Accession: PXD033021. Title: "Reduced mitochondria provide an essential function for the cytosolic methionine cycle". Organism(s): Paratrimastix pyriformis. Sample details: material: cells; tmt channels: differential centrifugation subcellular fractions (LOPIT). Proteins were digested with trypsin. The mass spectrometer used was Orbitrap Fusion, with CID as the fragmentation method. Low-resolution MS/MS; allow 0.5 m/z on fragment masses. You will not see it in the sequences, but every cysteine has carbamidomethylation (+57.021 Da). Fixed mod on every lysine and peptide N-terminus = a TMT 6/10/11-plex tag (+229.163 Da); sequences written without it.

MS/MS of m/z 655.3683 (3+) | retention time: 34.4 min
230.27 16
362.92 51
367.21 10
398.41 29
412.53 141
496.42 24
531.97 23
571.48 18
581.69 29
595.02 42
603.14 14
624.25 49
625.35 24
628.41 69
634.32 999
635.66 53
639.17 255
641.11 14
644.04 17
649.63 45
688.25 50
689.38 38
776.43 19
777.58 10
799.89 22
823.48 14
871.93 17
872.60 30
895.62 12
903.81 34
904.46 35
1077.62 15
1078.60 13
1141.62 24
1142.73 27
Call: HKVPAAVDHTM(+15.99)QR
Conf.: confident, 99%
Formula: C79[13C]8H144N24[15N]2O23S; Theoretical neutral mass: 1963.0827 Da; Error: +0.2 ppm; Intensity explained: 29%; Backbone bonds with an ion: 7 of 12; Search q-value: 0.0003; Neutral mass: 1963.083 Da; Residues the ladder does not order: P4-A5, H9-R13
What each peak is: 639.17 is b8++, 412.53 is b3++, 362.92 is b2++, 688.25 is y5, 649.63 is precursor-H2O+++, 581.69 is b7++, 496.42 is b5++, 1141.62 is y10, 531.97 is b6++, 367.21 is b1